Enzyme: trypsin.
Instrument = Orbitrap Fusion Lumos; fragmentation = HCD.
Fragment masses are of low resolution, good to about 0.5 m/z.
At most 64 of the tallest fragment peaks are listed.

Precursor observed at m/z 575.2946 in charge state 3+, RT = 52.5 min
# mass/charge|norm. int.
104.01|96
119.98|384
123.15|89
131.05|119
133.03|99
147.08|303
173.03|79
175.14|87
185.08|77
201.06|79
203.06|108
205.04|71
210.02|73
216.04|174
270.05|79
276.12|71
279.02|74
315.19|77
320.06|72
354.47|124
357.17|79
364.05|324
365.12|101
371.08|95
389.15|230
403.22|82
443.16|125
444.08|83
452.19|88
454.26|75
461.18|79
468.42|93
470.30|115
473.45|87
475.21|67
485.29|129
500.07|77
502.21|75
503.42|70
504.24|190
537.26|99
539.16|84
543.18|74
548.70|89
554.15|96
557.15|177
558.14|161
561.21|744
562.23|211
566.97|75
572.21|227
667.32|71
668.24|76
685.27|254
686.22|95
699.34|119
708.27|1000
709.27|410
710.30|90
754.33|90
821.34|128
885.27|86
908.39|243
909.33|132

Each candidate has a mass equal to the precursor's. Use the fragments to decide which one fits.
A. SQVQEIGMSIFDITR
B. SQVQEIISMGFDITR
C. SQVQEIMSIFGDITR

The answer is C. Per candidate, the matched b and y ions number 9 for A, 12 for B and 15 for C.

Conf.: 99%
Labelled peaks: immonium M at 104.01 | immonium F at 119.98 | y1 at 175.14 | b2 at 216.04 | y2 at 276.12 | b3 at 315.19 | y3 at 389.15 | b4 at 443.16 | b8++ at 452.19 | y4 at 504.24 | y5-H2O at 543.18 | b5-H2O at 554.15 | y5 at 561.21 | y5 M+1 at 562.23 | b5 at 572.21 | b6-H2O at 667.32 | b6 at 685.27 | b6 M+1 at 686.22 | y6 at 708.27 | y6 M+1 at 709.27 | y7 at 821.34 | y8 at 908.39 | y8 M+1 at 909.33